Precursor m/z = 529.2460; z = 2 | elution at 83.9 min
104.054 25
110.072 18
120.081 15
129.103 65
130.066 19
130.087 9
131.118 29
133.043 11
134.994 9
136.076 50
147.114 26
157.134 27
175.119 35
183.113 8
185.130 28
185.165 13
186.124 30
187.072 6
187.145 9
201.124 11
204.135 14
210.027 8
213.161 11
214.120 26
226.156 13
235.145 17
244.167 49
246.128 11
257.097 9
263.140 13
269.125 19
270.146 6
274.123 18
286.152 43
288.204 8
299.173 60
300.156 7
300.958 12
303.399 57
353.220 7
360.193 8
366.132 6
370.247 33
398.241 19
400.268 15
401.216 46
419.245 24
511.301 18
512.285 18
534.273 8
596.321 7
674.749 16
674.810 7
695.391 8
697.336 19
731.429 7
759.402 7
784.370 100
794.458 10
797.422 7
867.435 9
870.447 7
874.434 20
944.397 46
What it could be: {"IC[Carbamidomethyl]SYDLMR": "99%"}
PTMs: carbamidomethylation on C2
Mass error: +4.0 ppm
Intensity explained: 27%
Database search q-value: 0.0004
Measured neutral mass: 1056.477 Da
Order not fixed by the main ion series: L6-M7
Assigned peaks: 175.119 is y1 | 419.245 is y3 | 534.273 is y4 | 697.336 is y5 | 784.370 is y6 | 944.397 is y7 | 274.123 is b2 | 246.128 is a2 | 366.132 is int(SYD) | 104.054 is immonium M | 133.043 is immonium C(cam) | 136.076 is immonium Y

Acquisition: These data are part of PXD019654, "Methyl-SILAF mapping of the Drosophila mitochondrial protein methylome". The sample comes from Drosophila melanogaster. The digestion used trypsin. Precursor fragmentation: HCD.